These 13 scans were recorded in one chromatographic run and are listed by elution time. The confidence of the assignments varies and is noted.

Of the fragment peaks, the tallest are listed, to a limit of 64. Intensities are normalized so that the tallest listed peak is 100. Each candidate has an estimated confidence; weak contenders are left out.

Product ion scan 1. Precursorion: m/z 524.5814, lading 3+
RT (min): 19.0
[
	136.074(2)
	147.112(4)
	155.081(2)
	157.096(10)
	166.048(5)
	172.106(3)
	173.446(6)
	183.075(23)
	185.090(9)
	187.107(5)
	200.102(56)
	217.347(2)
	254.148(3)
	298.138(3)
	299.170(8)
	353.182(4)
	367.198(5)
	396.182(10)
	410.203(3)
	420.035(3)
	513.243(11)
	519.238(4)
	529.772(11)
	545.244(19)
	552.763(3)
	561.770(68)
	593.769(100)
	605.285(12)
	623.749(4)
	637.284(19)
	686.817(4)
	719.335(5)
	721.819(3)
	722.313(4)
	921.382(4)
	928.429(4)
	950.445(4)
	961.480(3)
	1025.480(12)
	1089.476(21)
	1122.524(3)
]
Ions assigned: y9 = 1089.476 | y9(2+) = 545.244 | y10(2+) +P = 593.769 | y11(2+) +S = 637.284 | y12(2+) +V = 686.817 | b2 +AQ = 200.102 | b3 +V = 299.170 | b2-NH3 = 183.075 | a2 = 172.106 | internal-SP-CO = 157.096 | internal-SP = 185.090 | internal-VS = 187.107
Suggested sequence: AQVSPTAS[Formyl]DMLHMR
Certainty: less likely, 20%
Lower-ranked matches: AQVSPT[Formyl]ASDMLHMR (less likely, 15%)
The peaks do not settle the modification site.

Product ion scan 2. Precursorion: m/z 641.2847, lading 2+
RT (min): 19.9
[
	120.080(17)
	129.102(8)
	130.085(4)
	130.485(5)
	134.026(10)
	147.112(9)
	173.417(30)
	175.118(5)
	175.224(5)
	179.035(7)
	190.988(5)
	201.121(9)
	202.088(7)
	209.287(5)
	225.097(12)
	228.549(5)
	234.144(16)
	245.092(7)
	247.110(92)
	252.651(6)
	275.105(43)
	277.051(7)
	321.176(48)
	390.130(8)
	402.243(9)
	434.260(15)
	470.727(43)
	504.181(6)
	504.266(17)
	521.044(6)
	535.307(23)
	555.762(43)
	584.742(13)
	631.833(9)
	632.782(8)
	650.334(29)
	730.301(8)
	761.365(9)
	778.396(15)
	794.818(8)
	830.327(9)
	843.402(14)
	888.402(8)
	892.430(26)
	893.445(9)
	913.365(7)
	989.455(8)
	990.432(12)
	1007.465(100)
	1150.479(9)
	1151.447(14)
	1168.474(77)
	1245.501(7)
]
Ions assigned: y1 +K = 147.112 | y2 +S = 234.144 | y3 +S = 321.176 | y4 +I = 434.260 | y5 +T = 535.307 | y6 +D = 650.334 | y7 +Q = 778.396 | y8 +N = 892.430 | y9 +D = 1007.465 | y10 +C[Carboxymethyl] = 1168.474 | y10(2+) = 584.742 | b2 +IC[Carboxymethyl] = 275.105 | b3 +D = 390.130 | b4 +N = 504.181 | y1-H2O = 129.102 | y1-NH3 = 130.085 | y7-NH3 = 761.365 | y9-H2O = 989.455 | y9-NH3 = 990.432 | y10-NH3 = 1151.447 | a2 = 247.110 | internal-IS = 201.121 | internal-C[Carboxymethyl]D = 277.051
Suggested sequence: IC[Carboxymethyl]DNQDTISSK
Certainty: almost certain, 99%
Modified residues: carboxymethylation on C2
Calculated mass: 1280.5554 Da
Protein match: Albumin (ALB, P02769)
Position in protein: 287-297
Taxon: Bos taurus
Peptide ends: one end was not made by the enzyme

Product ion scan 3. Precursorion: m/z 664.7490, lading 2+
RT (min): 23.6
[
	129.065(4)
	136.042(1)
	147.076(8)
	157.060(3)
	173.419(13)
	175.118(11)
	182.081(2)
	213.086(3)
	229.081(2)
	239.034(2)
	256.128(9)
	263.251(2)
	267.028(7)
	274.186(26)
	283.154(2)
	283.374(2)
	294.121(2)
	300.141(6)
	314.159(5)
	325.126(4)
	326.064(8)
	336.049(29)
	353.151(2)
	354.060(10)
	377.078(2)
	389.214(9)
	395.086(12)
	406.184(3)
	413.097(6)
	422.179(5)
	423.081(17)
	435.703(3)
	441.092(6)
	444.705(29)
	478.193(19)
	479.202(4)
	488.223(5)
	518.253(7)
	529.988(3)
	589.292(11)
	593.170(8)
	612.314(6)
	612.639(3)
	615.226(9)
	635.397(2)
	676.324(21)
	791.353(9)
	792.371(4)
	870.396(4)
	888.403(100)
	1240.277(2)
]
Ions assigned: y1 +R = 175.118 | y2 +V = 274.186 | y3 +D = 389.214 | y4 +E = 518.253 | y5 +A = 589.292 | y6 +S = 676.324 | y7 +D = 791.353 | y8 +P = 888.403 | y8(2+) = 444.705 | y9(2+) +S = 488.223 | b2 +C[Trioxidation]D = 267.028 | b3 +S = 354.060 | b4 +S = 441.092 | y8-H2O = 870.396 | y8-H2O(2+) = 435.703 | b3-H2O = 336.049 | b4-H2O = 423.081 | a2 = 239.034 | a3 = 326.064 | a4 = 413.097 | internal-PD = 213.086 | internal-PDSAED = 615.226
Suggested sequence: C[Trioxidation]DSSPDSAEDVR
Certainty: highly likely, 85%
Modified residues: trioxidation on C1
Calculated mass: 1327.4834 Da

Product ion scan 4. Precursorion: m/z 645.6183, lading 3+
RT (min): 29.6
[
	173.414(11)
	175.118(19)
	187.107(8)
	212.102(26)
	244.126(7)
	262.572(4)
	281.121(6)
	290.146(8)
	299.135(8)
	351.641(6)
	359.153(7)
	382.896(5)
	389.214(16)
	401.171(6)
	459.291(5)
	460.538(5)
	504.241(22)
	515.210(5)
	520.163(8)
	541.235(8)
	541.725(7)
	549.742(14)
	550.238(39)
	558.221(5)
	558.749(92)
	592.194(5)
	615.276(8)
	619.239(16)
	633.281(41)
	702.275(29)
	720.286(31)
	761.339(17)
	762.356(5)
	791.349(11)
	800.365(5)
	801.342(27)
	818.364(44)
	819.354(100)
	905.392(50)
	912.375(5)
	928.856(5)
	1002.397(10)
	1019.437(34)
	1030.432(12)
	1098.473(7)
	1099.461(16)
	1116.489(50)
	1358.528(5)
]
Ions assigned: y1 +R = 175.118 | y2 +D = 290.146 | y3 +V = 389.214 | y4 +D = 504.241 | y5 +E = 633.281 | y6 +Q = 761.339 | y7 +G = 818.364 | y8 +S = 905.392 | y9 +N = 1019.437 | y10 +P = 1116.489 | y10(2+) = 558.749 | b2 +KD = 244.126 | b3 +N[Deamidated] = 359.153 | b4 +C[Carboxymethyl] = 520.163 | b5 +V = 619.239 | b6 +T = 720.286 | b7 +V = 819.354 | y5-H2O = 615.276 | y10-H2O = 1098.473 | y10-H2O(2+) = 549.742 | b6-H2O = 702.275 | b6-H2O(2+) = 351.641 | b7-H2O = 801.342 | b7-H2O(2+) = 401.171 | b10-H2O = 1099.461 | b10-H2O(2+) = 550.238 | internal-PN = 212.102 | internal-PNS = 299.135
Suggested sequence: KDN[Deamidated]C[Carboxymethyl]VTVPNSGQEDVDR
Certainty: almost certain, 98%
Modified residues: deamidation on N3 and carboxymethylation on C4
Calculated mass: 1933.8323 Da
Protein match: Cartilage oligomeric matrix protein (COMP, P49747)
Position in protein: 289-305
Taxon: Homo sapiens

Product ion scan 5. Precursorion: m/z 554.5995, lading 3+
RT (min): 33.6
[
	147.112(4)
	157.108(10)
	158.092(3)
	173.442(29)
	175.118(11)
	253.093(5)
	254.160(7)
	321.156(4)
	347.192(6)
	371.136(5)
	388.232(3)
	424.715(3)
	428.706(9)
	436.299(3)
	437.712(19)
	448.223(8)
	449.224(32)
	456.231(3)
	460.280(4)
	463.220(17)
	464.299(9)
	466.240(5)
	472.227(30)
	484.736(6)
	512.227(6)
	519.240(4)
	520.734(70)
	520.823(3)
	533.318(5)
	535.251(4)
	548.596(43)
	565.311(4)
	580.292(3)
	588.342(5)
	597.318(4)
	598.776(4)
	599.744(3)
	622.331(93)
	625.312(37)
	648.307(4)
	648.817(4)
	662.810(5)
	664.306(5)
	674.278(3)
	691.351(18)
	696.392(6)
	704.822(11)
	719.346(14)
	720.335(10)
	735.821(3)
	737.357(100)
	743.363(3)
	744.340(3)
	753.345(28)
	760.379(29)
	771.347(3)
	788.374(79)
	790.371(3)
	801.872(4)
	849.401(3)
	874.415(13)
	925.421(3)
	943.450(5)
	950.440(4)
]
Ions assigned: y1 +R = 175.118 | y3 +QY = 466.240 | y4 +V = 565.311 | y5 +G = 622.331 | y6 +N[Deamidated] = 737.357 | y7 +H = 874.415 | y7(2+) = 437.712 | y8(2+) +Y = 519.240 | y11(2+) +PLC[Carboxymethyl] = 704.822 | y12(2+) +P = 753.345 | b2 +RP = 254.160 | b4 +PL = 464.299 | b5 +C[Carboxymethyl] = 625.312 | b6 +Y = 788.374 | b7(2+) +H = 463.220 | b8(2+) +N[Deamidated] = 520.734 | b10(2+) +GV = 598.776 | b11(2+) +Q = 662.810 | b12(2+) +Y = 744.340 | y1-H2O = 157.108 | y1-NH3 = 158.092 | y2-NH3 = 321.156 | y6-NH3 = 720.335 | b6-NH3 = 771.347 | b12-NH3(2+) = 735.821 | a5 = 597.318 | a6 = 760.379 | precursor-H2O(3+) = 548.596 | internal-HN[Deamidated] = 253.093
Suggested sequence: RPPLC[Carboxymethyl]YHN[Deamidated]GVQYR
Certainty: almost certain, 99%
Modified residues: carboxymethylation on C5 and deamidation on N8
Calculated mass: 1660.7780 Da
Protein match: Thrombospondin-1 (THBS1, P07996)
Position in protein: 314-326
Taxon: Homo sapiens

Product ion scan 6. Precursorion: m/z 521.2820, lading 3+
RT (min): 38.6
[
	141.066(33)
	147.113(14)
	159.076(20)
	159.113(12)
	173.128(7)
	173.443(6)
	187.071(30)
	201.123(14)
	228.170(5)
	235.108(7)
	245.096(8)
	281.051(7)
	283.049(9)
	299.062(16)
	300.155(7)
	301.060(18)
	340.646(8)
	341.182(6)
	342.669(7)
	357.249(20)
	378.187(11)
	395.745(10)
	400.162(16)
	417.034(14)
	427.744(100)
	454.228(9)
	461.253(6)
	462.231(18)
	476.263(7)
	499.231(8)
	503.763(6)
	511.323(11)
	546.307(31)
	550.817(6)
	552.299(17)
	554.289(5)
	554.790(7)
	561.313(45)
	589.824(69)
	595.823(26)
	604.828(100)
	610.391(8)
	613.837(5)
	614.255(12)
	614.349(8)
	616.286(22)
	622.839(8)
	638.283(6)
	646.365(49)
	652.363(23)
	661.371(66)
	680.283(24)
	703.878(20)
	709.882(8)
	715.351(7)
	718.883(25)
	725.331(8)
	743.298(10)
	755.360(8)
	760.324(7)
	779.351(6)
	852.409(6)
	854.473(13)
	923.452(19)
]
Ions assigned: y1 +K = 147.113 | y3 +PL = 357.249 | y5 +EQ = 614.349 | b2 +AD = 187.071 | b3 +L = 300.155 | y8-H2O(2+) = 550.817 | y10-H2O(2+) = 622.839 | a2 = 159.076
Suggested sequence: ADLSGITK[Hex]EQPLK
Certainty: about even, 40%

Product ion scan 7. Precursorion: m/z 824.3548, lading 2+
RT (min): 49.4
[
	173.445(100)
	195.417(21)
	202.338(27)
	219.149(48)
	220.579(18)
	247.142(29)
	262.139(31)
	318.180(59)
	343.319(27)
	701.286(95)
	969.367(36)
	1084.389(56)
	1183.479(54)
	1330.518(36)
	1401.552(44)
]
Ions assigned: y2 +DK = 262.139 | y8 = 969.367 | y9 +D = 1084.389 | y10 +V = 1183.479 | y11 +F = 1330.518 | y12 +A = 1401.552 | y12(2+) = 701.286 | b2 +FV = 247.142 | b3 +A = 318.180 | a2 = 219.149
Suggested sequence: FVAFVDKC[Carboxymethyl]C[Carboxymethyl]AADDK
Certainty: highly likely, 90%
Modified residues: carboxymethylation on C8 and carboxymethylation on C9
Calculated mass: 1646.6956 Da
Protein match: Albumin (ALB, P02769)
Position in protein: 574-587
Taxon: Bos taurus
Peptide ends: one end was not made by the enzyme

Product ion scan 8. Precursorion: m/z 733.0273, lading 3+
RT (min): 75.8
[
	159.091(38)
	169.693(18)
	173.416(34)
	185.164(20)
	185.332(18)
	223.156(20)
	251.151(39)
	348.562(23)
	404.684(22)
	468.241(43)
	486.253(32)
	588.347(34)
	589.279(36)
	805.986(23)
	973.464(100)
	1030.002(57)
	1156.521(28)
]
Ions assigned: y16(2+) = 973.464 | y17(2+) +L = 1030.002 | b2 +HL = 251.151 | a2 = 223.156 | imm(W) = 159.091
Suggested sequence: HLAC[Carboxymethyl]LPREPGLC[Carboxymethyl]TWQSLR with an M+1 precursor
Certainty: about even, 60%

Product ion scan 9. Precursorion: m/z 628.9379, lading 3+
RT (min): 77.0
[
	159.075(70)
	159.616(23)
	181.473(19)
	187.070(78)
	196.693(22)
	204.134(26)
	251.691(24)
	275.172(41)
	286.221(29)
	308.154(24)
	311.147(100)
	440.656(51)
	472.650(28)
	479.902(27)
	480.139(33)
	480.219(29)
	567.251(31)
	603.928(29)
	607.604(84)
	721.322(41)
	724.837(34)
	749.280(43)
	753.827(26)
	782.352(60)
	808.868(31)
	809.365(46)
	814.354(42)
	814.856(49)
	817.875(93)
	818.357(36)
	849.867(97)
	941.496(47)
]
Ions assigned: y2 +GK = 204.134 | y3 +A = 275.172 | y9 = 941.496 | y13(2+) = 721.322 | y15(2+) +DA = 814.354 | y16(2+) +A = 849.867 | b2 +GE = 187.070 | y15-CH4SO(2+) = 782.352 | y16-CH4SO(2+) = 817.875 | a2 = 159.075 | precursor-CH4SO(3+) = 607.604 | y15(2+) iso1 = 814.856
Suggested sequence: GEADAM[Oxidation]SLDGGYLYIAGK + a calcium ion in place of two protons (+37.947 Da) (site open)
Certainty: about even, 40%

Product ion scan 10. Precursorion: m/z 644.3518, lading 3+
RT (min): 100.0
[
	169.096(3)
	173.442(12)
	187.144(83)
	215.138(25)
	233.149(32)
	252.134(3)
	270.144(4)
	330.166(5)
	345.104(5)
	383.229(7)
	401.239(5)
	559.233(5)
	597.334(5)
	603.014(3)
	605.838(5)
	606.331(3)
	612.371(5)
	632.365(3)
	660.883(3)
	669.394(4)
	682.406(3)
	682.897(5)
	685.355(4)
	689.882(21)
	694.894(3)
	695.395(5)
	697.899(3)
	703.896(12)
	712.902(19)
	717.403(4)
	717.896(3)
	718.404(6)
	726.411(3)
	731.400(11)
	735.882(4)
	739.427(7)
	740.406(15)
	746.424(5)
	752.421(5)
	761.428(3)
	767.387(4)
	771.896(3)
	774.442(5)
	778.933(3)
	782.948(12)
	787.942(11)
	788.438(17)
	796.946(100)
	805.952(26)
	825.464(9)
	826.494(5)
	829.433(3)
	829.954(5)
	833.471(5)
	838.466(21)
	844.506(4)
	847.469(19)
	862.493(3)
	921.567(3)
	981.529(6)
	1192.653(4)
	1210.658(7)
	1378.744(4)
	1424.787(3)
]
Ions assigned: no assignments
Suggested sequence: no reliable match

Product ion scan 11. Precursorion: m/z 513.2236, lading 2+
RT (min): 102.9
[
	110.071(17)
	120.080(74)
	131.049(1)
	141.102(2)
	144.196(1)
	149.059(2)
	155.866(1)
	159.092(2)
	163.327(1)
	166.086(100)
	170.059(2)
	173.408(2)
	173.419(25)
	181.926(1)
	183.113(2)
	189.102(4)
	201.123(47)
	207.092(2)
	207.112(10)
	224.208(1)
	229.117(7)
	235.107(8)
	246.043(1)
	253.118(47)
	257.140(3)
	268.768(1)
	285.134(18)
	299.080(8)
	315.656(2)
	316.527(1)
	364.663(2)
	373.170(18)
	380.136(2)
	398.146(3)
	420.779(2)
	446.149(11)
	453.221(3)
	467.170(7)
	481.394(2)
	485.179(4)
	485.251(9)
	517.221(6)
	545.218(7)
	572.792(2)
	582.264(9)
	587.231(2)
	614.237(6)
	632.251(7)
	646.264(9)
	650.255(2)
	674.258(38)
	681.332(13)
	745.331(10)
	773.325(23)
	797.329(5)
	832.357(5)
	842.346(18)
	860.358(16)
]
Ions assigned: y1 +F = 166.086 | y2 +S = 253.118 | y5 +HC[Carboxymethyl]V = 650.255 | y6 +F = 797.329 | b2 +DL = 229.117 | b5 +FHC[Carboxymethyl] = 674.258 | b6 +V = 773.325 | b7 +S = 860.358 | y2-H2O = 235.107 | y5-H2O = 632.251 | b7-H2O = 842.346 | a2 = 201.123 | a5 = 646.264 | a6 = 745.331 | internal-FH-CO = 257.140 | internal-FH = 285.134 | internal-HC[Carboxymethyl] = 299.080 | internal-HC[Carboxymethyl]V = 398.146 | internal-FHC[Carboxymethyl] = 446.149 | internal-HC[Carboxymethyl]VS = 485.179 | internal-FHC[Carboxymethyl]V = 545.218 | imm(H) = 110.071 | imm(F) = 120.080
Suggested sequence: DLFHC[Carboxymethyl]VSF
Certainty: highly likely, 95%
Modified residues: carboxymethylation on C5
Calculated mass: 1024.4324 Da
Peptide ends: one end was not made by the enzyme

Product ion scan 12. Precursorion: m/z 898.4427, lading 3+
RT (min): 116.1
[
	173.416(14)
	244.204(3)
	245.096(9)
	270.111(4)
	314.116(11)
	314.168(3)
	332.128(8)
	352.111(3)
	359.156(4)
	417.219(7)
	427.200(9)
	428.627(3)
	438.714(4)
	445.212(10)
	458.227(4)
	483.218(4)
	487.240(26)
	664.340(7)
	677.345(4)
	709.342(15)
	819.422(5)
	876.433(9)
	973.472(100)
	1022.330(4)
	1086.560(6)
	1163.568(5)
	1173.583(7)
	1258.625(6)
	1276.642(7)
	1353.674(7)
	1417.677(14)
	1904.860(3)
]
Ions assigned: y5 = 664.340 | y7(2+) +PD = 438.714 | y8 +P = 973.472 | y8(2+) = 487.240 | y9 +L = 1086.560 | y10 +S = 1173.583 | y12 +PM[Oxidation] = 1417.677 | y12(2+) = 709.342 | b4 = 359.156 | b5 +V = 458.227 | b12 = 1163.568 | b13 +I = 1276.642 | y12-CH4SO = 1353.674 | y12-CH4SO(2+) = 677.345 | b3-H2O = 270.111 | b13-H2O = 1258.625 | internal-PM[Oxidation] = 245.096 | internal-PM[Oxidation]S-H2O = 314.116 | internal-LEA = 314.168 | internal-PM[Oxidation]S = 332.128 | internal-IPM[Oxidation]S = 445.212
Suggested sequence: GTEAVGSTFLEAIPM[Oxidation]SLPPDVEFNR
Certainty: more likely than not, 65%
Lower-ranked matches: GTEAVGSTFLEAIP[Oxidation]MSLPPDVEFNR (less likely, 20%)
The peaks do not settle the modification site.
Protein match: Alpha-1-antiproteinase (SERPINA1, P34955)
Position in protein: 366-390
Taxon: Bos taurus

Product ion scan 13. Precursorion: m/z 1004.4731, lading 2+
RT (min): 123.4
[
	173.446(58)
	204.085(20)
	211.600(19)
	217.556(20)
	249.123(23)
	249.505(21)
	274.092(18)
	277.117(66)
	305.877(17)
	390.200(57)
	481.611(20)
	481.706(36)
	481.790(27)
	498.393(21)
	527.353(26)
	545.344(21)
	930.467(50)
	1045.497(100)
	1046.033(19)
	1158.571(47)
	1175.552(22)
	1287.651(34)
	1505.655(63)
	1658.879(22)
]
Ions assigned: y5 = 527.353 | y9 = 930.467 | y10 +N[Deamidated] = 1045.497 | y11 +L = 1158.571 | y14 +GC[Carboxymethyl]E = 1505.655 | b2 +FE = 277.117 | b3 +L = 390.200 | a2 = 249.123
Suggested sequence: FELLGC[Carboxymethyl]ELN[Deamidated]GC[Carboxymethyl]ANPLGLK
Certainty: highly likely, 90%
Modified residues: carboxymethylation on C6, deamidation on N9 and carboxymethylation on C11
Calculated mass: 2006.9329 Da
Protein match: Lactadherin (MFGE8, Q08431)
Position in protein: 220-237
Taxon: Homo sapiens

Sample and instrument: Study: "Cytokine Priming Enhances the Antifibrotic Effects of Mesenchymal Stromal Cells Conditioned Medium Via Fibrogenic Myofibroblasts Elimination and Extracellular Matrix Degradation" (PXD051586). The sample was taken from Homo sapiens. Recorded for this sample: strain: adipose-derived mesenchymal stromal cells; material: conditioned medium; treatment: none (resting); extract: proteins retained on 3 kDa filter. The protein sample was treated with trypsin for digestion. The instrument was Orbitrap Fusion.